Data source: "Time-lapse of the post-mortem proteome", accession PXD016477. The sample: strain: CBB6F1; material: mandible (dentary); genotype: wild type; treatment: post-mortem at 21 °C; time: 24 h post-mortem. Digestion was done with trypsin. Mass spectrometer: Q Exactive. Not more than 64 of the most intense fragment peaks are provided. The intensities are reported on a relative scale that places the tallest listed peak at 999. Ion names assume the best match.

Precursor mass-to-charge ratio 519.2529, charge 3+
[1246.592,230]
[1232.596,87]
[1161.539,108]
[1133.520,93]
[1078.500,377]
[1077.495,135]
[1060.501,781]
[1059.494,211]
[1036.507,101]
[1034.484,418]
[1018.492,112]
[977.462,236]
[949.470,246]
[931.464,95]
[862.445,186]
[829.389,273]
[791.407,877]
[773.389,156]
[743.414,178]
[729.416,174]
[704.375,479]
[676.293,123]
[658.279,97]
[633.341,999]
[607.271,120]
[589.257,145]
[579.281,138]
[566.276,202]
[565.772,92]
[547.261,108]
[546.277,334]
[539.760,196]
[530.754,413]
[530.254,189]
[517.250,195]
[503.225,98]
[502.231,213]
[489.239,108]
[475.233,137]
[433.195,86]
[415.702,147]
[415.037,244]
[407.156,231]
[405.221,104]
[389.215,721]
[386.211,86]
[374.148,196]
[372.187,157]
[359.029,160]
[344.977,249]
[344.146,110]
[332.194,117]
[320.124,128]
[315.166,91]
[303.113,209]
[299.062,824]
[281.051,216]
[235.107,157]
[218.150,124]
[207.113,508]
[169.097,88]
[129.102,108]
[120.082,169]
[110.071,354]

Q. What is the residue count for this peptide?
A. It contains 16 residues.

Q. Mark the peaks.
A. imm. F = 120.082, y1-H2O+ = 129.102, a2+ = 207.113, y2+ = 218.150, b2+ = 235.107, internal MGN = 303.113, y3-NH3+ = 315.166, internal FGD = 320.124, y3+ = 332.194, y4-NH3+ = 372.187, internal MGNA = 374.148, y4+ = 389.215, b4+ = 407.156, b5-H2O+ = 502.231, y5-NH3+ = 503.225, a6+ = 579.281, b6-H2O+ = 589.257, b6+ = 607.271, y6+ = 633.341, b7-H2O+ = 676.293, y7+ = 704.375, y8-H2O+ = 773.389, y8+ = 791.407, y9+ = 862.445, y10-H2O+ = 931.464, y10+ = 949.470, b11-H2O+ = 1018.492, b11+ = 1036.507, y13-H2O+ = 1246.592

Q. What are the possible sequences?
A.
- SFGDLSSASAIMGNAK 99%

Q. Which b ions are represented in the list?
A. b2, b4, b6 and b11.